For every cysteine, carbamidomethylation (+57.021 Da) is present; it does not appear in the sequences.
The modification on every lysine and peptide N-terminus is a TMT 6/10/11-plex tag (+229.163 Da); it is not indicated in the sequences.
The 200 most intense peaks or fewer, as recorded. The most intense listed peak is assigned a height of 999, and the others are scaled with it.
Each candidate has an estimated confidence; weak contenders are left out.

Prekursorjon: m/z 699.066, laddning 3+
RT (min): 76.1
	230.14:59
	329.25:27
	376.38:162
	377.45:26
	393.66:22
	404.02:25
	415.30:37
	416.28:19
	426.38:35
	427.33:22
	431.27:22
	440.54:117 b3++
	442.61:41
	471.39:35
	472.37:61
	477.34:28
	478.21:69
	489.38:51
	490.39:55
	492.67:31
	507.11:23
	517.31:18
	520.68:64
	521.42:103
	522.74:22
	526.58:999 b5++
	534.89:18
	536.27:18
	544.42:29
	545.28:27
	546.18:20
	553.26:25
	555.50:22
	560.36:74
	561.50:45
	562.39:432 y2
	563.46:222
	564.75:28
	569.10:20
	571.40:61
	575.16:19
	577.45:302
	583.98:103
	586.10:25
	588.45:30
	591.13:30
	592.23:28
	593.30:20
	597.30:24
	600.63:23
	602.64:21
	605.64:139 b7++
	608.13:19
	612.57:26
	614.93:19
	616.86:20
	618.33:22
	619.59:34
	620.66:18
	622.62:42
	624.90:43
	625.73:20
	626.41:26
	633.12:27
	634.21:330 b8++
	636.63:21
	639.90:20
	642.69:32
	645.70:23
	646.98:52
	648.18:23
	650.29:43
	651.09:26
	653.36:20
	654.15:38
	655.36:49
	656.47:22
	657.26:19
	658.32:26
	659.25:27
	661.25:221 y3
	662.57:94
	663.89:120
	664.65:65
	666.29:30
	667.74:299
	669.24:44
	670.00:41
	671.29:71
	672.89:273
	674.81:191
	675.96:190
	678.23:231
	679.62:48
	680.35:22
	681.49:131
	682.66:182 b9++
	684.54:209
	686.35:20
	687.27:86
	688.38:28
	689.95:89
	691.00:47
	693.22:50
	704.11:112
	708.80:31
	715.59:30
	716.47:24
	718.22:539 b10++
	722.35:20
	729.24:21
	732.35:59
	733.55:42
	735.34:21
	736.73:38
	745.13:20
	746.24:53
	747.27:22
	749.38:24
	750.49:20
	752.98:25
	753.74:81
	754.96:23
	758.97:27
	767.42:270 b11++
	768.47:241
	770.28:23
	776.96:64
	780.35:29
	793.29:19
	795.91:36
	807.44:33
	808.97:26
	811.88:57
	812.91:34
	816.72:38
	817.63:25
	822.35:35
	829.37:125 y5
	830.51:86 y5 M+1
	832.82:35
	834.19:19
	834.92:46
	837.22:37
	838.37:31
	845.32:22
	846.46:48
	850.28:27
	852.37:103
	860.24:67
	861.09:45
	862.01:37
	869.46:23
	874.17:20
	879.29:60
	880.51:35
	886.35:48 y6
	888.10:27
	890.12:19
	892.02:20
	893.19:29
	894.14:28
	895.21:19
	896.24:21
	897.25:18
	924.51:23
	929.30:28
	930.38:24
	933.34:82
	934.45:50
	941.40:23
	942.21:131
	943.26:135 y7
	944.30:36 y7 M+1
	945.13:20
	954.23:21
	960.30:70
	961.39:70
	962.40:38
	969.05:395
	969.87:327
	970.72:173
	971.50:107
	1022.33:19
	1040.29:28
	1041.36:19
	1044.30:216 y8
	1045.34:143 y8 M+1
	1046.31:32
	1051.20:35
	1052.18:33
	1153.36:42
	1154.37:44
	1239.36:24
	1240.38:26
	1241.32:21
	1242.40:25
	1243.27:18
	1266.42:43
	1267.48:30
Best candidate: YKEGDTGGPAVWK [almost certain, 99%]
Mods: only the fixed ones
Elemental formula: C88[13C]12H154N19[15N]3O26
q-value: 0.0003

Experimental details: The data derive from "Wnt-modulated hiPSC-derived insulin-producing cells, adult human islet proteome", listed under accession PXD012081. The specimen is from Homo sapiens. The digesting enzyme was trypsin. Instrument used: Orbitrap Fusion. Fragmentation used: CID. Fragment masses are of low resolution, good to about 0.5 m/z.